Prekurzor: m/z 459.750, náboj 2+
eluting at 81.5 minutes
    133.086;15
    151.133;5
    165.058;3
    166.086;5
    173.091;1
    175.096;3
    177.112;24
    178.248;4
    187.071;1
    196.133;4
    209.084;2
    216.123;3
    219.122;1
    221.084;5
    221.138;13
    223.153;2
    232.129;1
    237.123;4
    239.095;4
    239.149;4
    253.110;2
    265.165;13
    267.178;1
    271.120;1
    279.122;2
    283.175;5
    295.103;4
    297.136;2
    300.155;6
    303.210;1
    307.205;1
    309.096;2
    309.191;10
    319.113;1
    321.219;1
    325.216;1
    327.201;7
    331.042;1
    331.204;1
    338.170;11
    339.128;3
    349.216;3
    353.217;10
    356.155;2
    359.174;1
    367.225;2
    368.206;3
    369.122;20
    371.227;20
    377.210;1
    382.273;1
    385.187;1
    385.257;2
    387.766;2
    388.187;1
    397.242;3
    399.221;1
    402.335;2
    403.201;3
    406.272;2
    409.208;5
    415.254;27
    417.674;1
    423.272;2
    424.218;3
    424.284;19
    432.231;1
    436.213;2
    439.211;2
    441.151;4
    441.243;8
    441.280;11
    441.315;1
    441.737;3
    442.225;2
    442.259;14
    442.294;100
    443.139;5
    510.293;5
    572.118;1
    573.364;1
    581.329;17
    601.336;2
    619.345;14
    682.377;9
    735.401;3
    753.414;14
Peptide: DALPIATAF
P(correct): 99%
Molecular formula: C43H67N9O13 | Monoisotopic mass: 917.4858 Da | Share of listed intensity explained: 18% | Bonds covered: 6 of 8 | Observed mass: 917.485 Da | Order taken from the database: D1-A2, P4-I5
Identified fragments: 166.086: y1 | 237.123: y2 | 338.170: y3 | 409.208: y4 | 619.345: y6 | 187.071: b2 | 300.155: b3 | 510.293: b5 | 581.329: b6 | 682.377: b7 | 753.414: b8 | 601.336: y6-H2O | 735.401: b8-H2O

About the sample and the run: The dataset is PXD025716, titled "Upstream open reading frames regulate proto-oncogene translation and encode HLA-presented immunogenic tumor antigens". The sample was prepared from Homo sapiens. Enzyme field: none; sample not digested. Fragmentation used: CID.